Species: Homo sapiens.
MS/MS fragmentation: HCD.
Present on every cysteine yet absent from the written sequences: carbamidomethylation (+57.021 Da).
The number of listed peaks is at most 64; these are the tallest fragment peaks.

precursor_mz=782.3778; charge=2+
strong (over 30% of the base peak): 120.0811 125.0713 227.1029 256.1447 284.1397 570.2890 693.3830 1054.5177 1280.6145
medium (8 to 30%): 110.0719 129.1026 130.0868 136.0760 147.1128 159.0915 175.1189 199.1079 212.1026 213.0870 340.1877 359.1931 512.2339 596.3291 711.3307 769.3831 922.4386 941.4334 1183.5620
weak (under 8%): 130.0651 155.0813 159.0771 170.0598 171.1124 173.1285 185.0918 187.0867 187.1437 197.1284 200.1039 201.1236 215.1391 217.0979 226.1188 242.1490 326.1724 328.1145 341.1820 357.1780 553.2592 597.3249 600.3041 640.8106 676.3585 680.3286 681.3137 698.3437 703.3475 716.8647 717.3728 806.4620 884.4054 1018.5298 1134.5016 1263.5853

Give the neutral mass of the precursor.
M = (m/z − 1.00728) × 2 = 1562.741 Da.

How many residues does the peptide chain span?
Peptide length = 14 residues.

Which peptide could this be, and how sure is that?
* PWPELGDAQPNPDK	98%

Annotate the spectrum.
147.1128 y1, 359.1931 y3, 570.2890 y5, 698.3437 y6, 769.3831 y7, 884.4054 y8, 941.4334 y9, 1054.5177 y10, 1183.5620 y11, 1280.6145 y12, 640.8106 y12 2+, 284.1397 b2, 129.1026 y1-H2O, 130.0868 y1-NH3, 341.1820 y3-H2O, 553.2592 y5-NH3, 1263.5853 y12-NH3, 256.1447 a2, 171.1124 internal LG, 185.0918 internal PD-CO, 199.1079 internal PE-CO, 200.1039 internal AQ, 212.1026 internal PN, 213.0870 internal PD, 226.1188 internal QP, 227.1029 internal PE, 340.1877 internal PEL, 357.1780 internal LGDA, 512.2339 internal PELGD, 159.0915 imm(W)

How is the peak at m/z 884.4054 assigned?
Peak at m/z 884.4054, assigned y8: the last 8 residues (DAQPNPDK), charge 1+.

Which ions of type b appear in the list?
b2.

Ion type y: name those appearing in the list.
y1, y3, y5, y6, y7, y8, y9, y10, y11 and y12.

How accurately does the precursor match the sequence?
A theoretical m/z of 782.3755 puts the error at +2.9 ppm.